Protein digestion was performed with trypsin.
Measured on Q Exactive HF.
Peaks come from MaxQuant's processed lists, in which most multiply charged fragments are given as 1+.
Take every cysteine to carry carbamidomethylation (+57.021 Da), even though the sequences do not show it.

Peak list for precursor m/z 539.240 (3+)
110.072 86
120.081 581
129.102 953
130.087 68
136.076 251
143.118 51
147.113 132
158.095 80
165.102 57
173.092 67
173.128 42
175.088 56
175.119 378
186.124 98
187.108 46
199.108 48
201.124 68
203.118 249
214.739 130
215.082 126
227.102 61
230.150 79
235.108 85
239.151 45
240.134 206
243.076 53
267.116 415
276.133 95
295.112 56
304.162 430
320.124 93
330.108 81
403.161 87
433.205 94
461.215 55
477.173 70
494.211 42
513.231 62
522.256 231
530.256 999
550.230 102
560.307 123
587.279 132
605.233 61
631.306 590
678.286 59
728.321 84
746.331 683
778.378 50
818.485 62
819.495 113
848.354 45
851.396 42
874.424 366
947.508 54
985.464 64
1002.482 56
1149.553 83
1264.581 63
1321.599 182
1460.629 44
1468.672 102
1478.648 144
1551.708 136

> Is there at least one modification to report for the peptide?
Yes, namely oxidation on M1.

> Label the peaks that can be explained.
175.12 -> y(1), 304.16 -> y(2), 433.21 -> y(3), 530.26 -> y(4), 631.31 -> y(5), 746.33 -> y(6), 874.42 -> y(7), 1002.48 -> y(8), 1149.55 -> y(9), 1264.58 -> y(10), 1321.60 -> y(11), 1468.67 -> y(12), 295.11 -> b(2), 158.10 -> y(1)-17, 513.23 -> y(4)-17, 728.32 -> y(6)-18, 985.46 -> y(8)-17, 403.16 -> b(4)-64, 550.23 -> b(5)-64, 678.29 -> b(6)-64, 267.12 -> a(2), 199.11 -> int TP, 227.10 -> int PE, 276.13 -> int FQ, 320.12 -> int FGD, 120.08 -> Imm-F

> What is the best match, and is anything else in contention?
  M[+15.9949]FGDFQKDTPEER (99%)

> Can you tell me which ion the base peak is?
The peak at m/z 530.256 is assigned to y(4), which represents the last 4 residues (PEER), charge 1+.

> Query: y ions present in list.
y1, y2, y3, y4, y5, y6, y7, y8, y9, y10, y11 and y12.

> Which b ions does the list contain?
b2.

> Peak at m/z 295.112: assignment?
The m/z 295.112 peak is b(2), meaning the first 2 residues (MF), charge 1+.